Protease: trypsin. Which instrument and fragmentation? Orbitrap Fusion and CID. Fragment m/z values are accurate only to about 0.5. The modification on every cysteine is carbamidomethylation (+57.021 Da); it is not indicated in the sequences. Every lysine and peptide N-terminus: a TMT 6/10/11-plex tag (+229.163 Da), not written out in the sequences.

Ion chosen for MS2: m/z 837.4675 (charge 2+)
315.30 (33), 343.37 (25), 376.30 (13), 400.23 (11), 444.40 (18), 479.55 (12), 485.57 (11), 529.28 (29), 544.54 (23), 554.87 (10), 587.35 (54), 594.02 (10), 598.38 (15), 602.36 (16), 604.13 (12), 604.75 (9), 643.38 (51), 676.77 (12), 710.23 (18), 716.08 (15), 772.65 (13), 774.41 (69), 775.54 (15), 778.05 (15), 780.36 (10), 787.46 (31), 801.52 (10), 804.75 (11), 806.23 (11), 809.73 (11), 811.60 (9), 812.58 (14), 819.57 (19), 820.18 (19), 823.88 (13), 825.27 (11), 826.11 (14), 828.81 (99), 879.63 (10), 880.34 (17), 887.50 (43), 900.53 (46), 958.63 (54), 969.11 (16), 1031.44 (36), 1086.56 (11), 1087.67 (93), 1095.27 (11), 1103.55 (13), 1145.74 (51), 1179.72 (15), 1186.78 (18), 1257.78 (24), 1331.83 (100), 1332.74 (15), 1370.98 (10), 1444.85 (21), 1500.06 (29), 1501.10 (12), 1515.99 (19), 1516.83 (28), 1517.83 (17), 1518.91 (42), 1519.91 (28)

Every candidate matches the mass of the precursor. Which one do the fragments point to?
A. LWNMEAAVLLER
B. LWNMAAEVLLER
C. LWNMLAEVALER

Chosen: C (LWNMLAEVALER). b and y ions with a match: 11 for A, 11 for B and 18 for C.

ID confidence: 0.99
Matched peaks: y11 at 1331.83, precursor-H2O 2+ at 828.81, b7 at 1087.67, b4 at 774.41, y5 at 587.35, b6 at 958.63, b3 at 643.38, y10 at 1145.74, y8 at 900.53, b5 at 887.50, y9 at 1031.44, a1 at 315.30, y7 at 787.46, b2 at 529.28, b1 at 343.37, b9 at 1257.78, b8 at 1186.78, b4 iso1 at 775.54, y11 iso1 at 1332.74, y3-NH3 at 400.23, b10 at 1370.98